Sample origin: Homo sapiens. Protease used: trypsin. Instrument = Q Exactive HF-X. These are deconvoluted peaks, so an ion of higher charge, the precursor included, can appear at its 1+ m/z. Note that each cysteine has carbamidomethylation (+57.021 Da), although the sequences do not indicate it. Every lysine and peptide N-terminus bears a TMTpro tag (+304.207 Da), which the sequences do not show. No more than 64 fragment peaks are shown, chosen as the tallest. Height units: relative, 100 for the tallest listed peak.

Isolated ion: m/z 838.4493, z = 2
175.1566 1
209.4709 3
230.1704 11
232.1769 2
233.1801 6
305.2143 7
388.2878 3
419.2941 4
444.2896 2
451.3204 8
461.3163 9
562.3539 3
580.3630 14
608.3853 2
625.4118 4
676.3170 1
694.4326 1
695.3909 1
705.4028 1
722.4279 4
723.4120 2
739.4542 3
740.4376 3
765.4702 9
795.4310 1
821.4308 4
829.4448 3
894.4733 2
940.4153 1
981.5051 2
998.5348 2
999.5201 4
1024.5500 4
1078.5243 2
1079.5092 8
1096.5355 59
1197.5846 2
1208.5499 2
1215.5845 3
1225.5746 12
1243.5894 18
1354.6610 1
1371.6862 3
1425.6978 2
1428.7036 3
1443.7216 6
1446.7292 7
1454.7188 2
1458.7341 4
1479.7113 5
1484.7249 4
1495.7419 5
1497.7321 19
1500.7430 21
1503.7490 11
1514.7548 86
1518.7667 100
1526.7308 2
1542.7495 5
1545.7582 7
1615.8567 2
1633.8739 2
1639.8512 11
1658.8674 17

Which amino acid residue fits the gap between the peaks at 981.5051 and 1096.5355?
The match is aspartate (D): gap 115.0304, residue mass 115.0269.

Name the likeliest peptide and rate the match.
RFNDGSDEK
Confidence: secure

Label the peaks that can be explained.
451.3204: y1; 580.3630: y2; 695.3909: y3; 1215.5845: y8; 461.3163: b1; 608.3853: b2; 722.4279: b3; 894.4733: b5; 981.5051: b6; 1096.5355: b7; 1225.5746: b8; 562.3539: y2-H2O; 821.4308: y5-H2O; 705.4028: b3-NH3; 1078.5243: b7-H2O; 1079.5092: b7-NH3; 1208.5499: b8-NH3; 694.4326: a3; 1197.5846: a8; 829.4448: p-H2O++; 305.2143: cleaved tag

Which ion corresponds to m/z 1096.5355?
At m/z 1096.5355 the ion is b7, which denotes the first 7 residues (RFNDGSD), charge 1+.